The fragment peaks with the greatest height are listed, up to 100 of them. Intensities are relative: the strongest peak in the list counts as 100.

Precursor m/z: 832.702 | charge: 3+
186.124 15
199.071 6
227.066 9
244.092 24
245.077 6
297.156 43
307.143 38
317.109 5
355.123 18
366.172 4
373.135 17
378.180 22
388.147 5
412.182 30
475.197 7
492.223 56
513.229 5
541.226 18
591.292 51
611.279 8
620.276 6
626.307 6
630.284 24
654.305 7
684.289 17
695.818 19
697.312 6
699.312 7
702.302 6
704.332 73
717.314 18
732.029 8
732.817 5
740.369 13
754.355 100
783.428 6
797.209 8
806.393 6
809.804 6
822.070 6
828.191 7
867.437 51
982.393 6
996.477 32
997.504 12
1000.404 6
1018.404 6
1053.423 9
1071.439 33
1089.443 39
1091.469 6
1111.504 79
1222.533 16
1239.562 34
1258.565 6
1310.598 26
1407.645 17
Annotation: [(307.143, "y2 +C(+57.02)K"), (378.180, "y3 +A"), (492.223, "y4 +N"), (591.292, "y5 +V"), (754.355, "y6 +Y"), (867.437, "y7 +L"), (996.477, "y8 +E"), (1111.504, "y9 +D"), (1239.562, "y10 +Q"), (1310.598, "y11 +A"), (1407.645, "y12 +P"), (704.332, "y12++"), (245.077, "b2 +ED"), (373.135, "b3 +Q"), (702.302, "b5 +SK(+114.04)"), (1018.404, "b9"), (1089.443, "b10 +A"), (475.197, "y4-NH3"), (1222.533, "y10-NH3"), (611.279, "y10-H2O++"), (695.818, "y12-NH3++"), (227.066, "b2-H2O"), (355.123, "b3-H2O"), (684.289, "b5-H2O"), (1000.404, "b9-H2O"), (1071.439, "b10-H2O"), (244.092, "internal DQ"), (297.156, "internal PAQ"), (317.109, "internal GSGD"), (412.182, "internal PAQD"), (541.226, "internal PAQDE"), (654.305, "internal PAQDEL")]
Leading candidate: EDQSK(+114.04)GSGDAPAQDELYVNAC(+57.02)K - 99%
Mods: a diglycine remnant of ubiquitin on K5 and carbamidomethylation on C21; Formula: C101H158N30O42S; Calculated mass: 2495.0871 Da; Intensity explained: 82%; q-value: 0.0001; Source protein: Allergin-1 (Milr1, Q3TB92); Species: Mus musculus; Neutral mass: 2495.084 Da; Residues whose order the peaks leave open: E1-D2, S4-K5, G6-D9, C21-K22

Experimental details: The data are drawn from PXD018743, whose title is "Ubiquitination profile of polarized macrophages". Species sampled: Mus musculus. Experimental condition: material: macrophages; treatment: vehicle (PBS); extract: K-ε-GG ubiquitin remnant peptide enrichment. The sample was digested using trypsin. MS/MS on Q Exactive, fragmentation by HCD.